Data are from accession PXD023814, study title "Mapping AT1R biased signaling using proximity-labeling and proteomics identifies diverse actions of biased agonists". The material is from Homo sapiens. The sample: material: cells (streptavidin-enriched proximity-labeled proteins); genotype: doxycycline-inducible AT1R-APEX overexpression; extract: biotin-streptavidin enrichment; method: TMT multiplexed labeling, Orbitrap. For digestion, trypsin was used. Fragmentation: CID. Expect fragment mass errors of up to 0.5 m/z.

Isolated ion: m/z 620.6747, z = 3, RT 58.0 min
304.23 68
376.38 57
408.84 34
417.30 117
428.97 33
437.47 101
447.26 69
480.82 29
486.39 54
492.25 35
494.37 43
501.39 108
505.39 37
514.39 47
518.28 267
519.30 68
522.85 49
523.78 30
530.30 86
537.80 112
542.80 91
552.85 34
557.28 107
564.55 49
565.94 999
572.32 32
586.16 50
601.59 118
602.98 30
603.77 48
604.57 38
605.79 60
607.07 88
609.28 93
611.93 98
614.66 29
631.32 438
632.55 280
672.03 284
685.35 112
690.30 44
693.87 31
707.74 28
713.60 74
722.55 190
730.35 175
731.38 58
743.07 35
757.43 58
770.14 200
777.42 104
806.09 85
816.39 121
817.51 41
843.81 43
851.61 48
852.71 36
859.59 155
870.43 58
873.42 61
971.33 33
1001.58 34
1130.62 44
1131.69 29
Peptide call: (+229.16)-IIDNMGQEVITLER (firm)
Modified residues: a TMT 6/10/11-plex tag on the N-terminus | Elemental formula: C77[13C]4H139N20[15N]O26S | Calculated mass: 1859.0025 Da | Error: -0.1 ppm | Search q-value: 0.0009 | Protein's organism: Homo sapiens | Measured neutral mass: 1859.002 Da | Order taken from the database: I1-N4, E13-R14
Assignments: 304.23 (y(2)); 417.30 (y(3)); 492.25 (b(7)-18^2+); 494.37 (y(8)^2+); 501.39 (b(7)^2+); 518.28 (y(4)); 519.30 (y(4) isotope); 522.85 (y(9)^2+); 565.94 (b(8)^2+); 631.32 (y(5)); 672.03 (b(10)^2+); 685.35 (b(4)); 722.55 (b(11)^2+); 730.35 (y(6)); 731.38 (y(6) isotope); 770.14 (b(12)-18^2+); 816.39 (b(5)); 817.51 (b(5) isotope); 873.42 (b(6)); 1001.58 (b(7)); 1130.62 (b(8)); 1131.69 (b(8) isotope)